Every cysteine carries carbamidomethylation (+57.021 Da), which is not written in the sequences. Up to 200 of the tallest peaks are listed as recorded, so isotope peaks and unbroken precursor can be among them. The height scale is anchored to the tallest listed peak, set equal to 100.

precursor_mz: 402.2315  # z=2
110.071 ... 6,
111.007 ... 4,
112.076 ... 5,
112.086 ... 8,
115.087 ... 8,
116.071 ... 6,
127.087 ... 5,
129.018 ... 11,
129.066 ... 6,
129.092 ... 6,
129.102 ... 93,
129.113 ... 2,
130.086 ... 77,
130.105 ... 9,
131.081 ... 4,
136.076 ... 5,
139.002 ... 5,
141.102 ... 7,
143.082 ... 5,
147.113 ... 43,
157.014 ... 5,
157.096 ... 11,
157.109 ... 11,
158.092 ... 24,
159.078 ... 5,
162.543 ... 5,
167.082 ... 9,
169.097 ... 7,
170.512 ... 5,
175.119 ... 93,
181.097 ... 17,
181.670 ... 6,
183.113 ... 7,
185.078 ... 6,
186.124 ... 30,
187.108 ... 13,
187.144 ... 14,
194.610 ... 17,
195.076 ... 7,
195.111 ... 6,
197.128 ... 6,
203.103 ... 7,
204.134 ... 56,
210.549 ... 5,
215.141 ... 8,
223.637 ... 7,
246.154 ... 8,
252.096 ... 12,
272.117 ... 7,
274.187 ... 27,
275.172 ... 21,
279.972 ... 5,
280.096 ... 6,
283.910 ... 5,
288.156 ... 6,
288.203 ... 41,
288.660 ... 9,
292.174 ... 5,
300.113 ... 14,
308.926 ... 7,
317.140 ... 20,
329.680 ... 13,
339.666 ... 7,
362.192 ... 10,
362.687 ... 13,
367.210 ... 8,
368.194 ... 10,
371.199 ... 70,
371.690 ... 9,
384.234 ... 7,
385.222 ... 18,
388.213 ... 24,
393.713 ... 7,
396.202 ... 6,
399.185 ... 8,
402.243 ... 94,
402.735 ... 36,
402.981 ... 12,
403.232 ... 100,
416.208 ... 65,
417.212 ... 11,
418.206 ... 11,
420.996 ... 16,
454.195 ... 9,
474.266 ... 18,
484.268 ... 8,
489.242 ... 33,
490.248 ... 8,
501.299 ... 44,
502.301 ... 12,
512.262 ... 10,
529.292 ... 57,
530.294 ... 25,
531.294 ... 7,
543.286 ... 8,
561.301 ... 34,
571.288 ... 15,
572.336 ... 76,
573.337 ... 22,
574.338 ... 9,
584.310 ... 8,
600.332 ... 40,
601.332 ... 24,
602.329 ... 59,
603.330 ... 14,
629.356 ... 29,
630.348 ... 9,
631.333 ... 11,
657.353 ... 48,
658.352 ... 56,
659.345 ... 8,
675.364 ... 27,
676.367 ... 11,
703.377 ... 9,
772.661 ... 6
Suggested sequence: RCVLAGK (prob. 99%)
Molecular formula: C33H62N12O9S | Monoisotopic mass: 802.4483 Da | Precursor mass error: +0.1 ppm | Explained intensity: 41% | Backbone bonds with an ion: 5 of 6 | Protein match: Malonyl CoA-acyl carrier protein transacylase (fabD, P9WNG5) | Location: 77-83 | Species: Mycobacterium tuberculosis | Observed mass: 802.448 Da | Order taken from the database: R1-C2
Annotated peaks:
imm. R-NH3 112.086
y1-H2O 129.102
a1 129.113
y1-NH3 130.086
y1-H2O M+1 130.105
y1 147.113
y2-H2O 186.124
y2-NH3 187.108
y2 204.134
y3 275.172
b2-NH3 300.113
b2 317.140
a3 388.213
b3-NH3 399.185
b3 416.208
b3 M+1 417.212
a4 501.299
a4 M+1 502.301
b4-NH3 512.262
b4 529.292
b4 M+1 530.294
b4 M+2 531.294
a5 572.336
a5 M+1 573.337
a5 M+2 574.338
b5 600.332
b5 M+1 601.332
a6 629.356
b6 657.353

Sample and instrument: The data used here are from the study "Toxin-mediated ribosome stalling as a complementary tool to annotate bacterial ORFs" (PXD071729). The sample is from Mycobacterium tuberculosis H37Rv. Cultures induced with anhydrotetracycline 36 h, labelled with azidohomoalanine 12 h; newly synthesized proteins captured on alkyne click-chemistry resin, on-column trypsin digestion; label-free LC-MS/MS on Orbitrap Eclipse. Proteins were subjected to digestion with trypsin. These spectra were measured on Orbitrap Eclipse.